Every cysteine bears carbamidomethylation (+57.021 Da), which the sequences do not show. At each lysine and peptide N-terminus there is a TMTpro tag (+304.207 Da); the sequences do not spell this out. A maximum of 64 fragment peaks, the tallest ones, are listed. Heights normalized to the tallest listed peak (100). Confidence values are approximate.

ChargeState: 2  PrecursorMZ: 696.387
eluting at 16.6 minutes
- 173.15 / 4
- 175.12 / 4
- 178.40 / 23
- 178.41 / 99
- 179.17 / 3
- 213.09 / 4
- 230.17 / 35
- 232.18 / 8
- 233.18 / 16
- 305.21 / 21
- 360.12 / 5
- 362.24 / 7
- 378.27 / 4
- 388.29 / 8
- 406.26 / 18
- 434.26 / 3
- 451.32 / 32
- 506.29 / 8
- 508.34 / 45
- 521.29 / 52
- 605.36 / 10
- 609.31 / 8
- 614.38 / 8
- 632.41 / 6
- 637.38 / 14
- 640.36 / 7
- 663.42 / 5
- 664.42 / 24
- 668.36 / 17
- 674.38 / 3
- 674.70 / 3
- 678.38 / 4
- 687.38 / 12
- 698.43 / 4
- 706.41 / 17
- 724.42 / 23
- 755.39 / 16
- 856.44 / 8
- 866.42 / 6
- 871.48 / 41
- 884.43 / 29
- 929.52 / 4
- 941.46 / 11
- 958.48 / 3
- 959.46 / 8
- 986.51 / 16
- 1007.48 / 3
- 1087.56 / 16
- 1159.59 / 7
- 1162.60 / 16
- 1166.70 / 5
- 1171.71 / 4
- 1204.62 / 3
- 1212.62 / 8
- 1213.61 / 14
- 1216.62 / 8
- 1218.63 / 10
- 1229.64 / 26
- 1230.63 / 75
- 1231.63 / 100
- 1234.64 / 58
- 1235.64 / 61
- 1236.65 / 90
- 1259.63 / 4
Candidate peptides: {"TDFSEGK": "99%"}
Modified residues: only the fixed ones; Chemical formula: C49[13C]14H100N10[15N]4O20; Intensity explained: 32%; Bond coverage: 6 of 6; From protein: DnaJ homolog subfamily C member 13 (DNAJC13, O75165); Location: 102-108; Measured neutral mass: 1390.759 Da; Order not shown by the fragments: none
Labelled peaks: tag ion 305.21; a1 378.27; b1 406.26; y1 451.32; y2 508.34; b2 521.29; y3 637.38; a3 640.36; b3 668.36; parent-H2O 2+ 687.38; y4-H2O 706.41; y4 724.42; b4 755.39; a5 856.44; b5-H2O 866.42; y5 871.48; b5 884.43; b6 941.46; y6 986.51

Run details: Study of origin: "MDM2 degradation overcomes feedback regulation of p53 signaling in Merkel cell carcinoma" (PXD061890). The sample was taken from Homo sapiens. Cleaved with trypsin. These are HCD spectra acquired on Orbitrap Fusion Lumos.